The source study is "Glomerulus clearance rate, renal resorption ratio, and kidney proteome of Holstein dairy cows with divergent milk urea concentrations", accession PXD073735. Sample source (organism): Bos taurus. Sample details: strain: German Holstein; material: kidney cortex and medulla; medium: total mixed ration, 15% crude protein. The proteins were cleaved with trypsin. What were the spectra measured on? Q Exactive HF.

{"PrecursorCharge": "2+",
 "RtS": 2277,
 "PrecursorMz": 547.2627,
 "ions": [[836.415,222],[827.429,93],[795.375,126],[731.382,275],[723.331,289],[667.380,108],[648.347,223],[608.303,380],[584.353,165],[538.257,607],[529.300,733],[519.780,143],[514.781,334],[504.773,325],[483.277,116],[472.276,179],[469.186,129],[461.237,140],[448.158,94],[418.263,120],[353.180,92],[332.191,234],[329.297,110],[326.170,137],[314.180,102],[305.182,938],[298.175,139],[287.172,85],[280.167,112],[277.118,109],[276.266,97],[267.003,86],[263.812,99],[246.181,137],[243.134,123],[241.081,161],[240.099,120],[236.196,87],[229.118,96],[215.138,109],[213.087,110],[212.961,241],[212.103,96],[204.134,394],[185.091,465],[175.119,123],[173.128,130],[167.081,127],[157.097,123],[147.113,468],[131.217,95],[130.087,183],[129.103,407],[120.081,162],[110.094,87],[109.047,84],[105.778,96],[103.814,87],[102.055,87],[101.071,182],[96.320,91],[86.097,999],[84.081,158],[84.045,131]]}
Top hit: QELDFEGQK (confidence 99%)
Molecular formula: C47H72N12O18
Mass error: +1.9 ppm
Backbone bonds with an ion: 6 of 8
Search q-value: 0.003
Species: Bos taurus
Observed mass: 1092.511 Da
Peaks accounted for: 84.045 Imm-E-18; 84.081 Imm-K-17; 86.097 Imm-L/I; 101.071 a1; 102.055 Imm-E; 120.081 Imm-F; 129.103 y1-18; 130.087 y1-17; 147.113 y1; 240.099 b2-18; 241.081 b2-17; 314.180 y3-18; 332.191 y3; 353.180 b3-18; 461.237 y4; 538.257 precursor-18^2+; 608.303 y5; 723.331 y6; 836.415 y7